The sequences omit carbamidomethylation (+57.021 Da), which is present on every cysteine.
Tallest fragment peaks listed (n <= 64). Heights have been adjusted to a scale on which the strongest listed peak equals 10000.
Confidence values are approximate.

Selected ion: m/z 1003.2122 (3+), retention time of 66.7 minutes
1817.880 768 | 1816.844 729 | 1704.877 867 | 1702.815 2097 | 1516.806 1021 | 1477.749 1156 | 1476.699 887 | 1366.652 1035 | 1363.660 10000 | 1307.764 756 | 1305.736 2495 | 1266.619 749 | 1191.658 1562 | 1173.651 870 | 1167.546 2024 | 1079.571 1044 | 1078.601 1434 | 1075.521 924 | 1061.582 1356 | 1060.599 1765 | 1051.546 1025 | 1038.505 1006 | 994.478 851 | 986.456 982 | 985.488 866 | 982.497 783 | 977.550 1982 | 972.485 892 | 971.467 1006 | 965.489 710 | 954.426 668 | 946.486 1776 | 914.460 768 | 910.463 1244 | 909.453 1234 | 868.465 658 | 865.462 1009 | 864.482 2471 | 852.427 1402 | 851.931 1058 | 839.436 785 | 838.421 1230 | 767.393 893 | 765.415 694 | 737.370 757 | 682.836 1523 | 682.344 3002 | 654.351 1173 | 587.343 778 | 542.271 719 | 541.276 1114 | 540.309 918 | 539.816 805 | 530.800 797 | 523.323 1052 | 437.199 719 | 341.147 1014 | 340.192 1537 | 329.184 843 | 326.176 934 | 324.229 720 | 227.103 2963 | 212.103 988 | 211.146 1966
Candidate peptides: {"LPIPESQVITINPELPVEEAAEDYAK(+14.02)K": "moderate, 75%", "LPIPESQVITINPELPVEEAAEDYAKK(+14.02)": "very low, 5%", "another sequence or form": "very low, 20%"}
Protein match: 6-phosphogluconolactonase (PGLS, O95336)
Position in protein: 103-129
Protein's organism: Homo sapiens
Matched peaks (best match):
1817.880 768 = n/a | 1816.844 729 = n/a | 1704.877 867 = n/a | 1702.815 2097 = n/a | 1516.806 1021 = n/a | 1477.749 1156 = n/a | 1476.699 887 = n/a | 1366.652 1035 = n/a | 1363.660 10000 = y(12) | 1307.764 756 = n/a | 1305.736 2495 = b(12) | 1266.619 749 = y(11) | 1191.658 1562 = n/a | 1173.651 870 = n/a | 1167.546 2024 = y(10) | 1079.571 1044 = n/a | 1078.601 1434 = b(10) | 1075.521 924 = n/a | 1061.582 1356 = b(10)-NH3 | 1060.599 1765 = b(10)-H2O | 1051.546 1025 = n/a | 1038.505 1006 = y(9) | 994.478 851 = n/a | 986.456 982 = n/a | 985.488 866 = n/a | 982.497 783 = n/a | 977.550 1982 = b(9) | 972.485 892 = n/a | 971.467 1006 = n/a | 965.489 710 = y(17)++ | 954.426 668 = n/a | 946.486 1776 = n/a | 914.460 768 = n/a | 910.463 1244 = y(8) M+1 | 909.453 1234 = y(8) | 868.465 658 = n/a | 865.462 1009 = n/a | 864.482 2471 = b(8) | 852.427 1402 = y(15)++ M+1 | 851.931 1058 = y(15)++ | 839.436 785 = n/a | 838.421 1230 = y(7) | 767.393 893 = y(6) | 765.415 694 = b(7) | 737.370 757 = n/a | 682.836 1523 = n/a | 682.344 3002 = y(12)++ | 654.351 1173 = n/a | 587.343 778 = n/a | 542.271 719 = n/a | 541.276 1114 = n/a | 540.309 918 = n/a | 539.816 805 = n/a | 530.800 797 = n/a | 523.323 1052 = y(4) | 437.199 719 = n/a | 341.147 1014 = internal NPE | 340.192 1537 = n/a | 329.184 843 = n/a | 326.176 934 = n/a | 324.229 720 = b(3) | 227.103 2963 = internal PE | 212.103 988 = internal NP | 211.146 1966 = b(2)

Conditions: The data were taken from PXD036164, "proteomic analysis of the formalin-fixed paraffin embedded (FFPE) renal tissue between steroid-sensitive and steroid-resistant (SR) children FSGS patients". organism=Homo sapiens. Conditions of this sample: material: kidney biopsy, formalin-fixed paraffin-embedded; clinical group: focal segmental glomerulosclerosis (children). Protease used: trypsin. These are HCD spectra acquired on Q Exactive HF.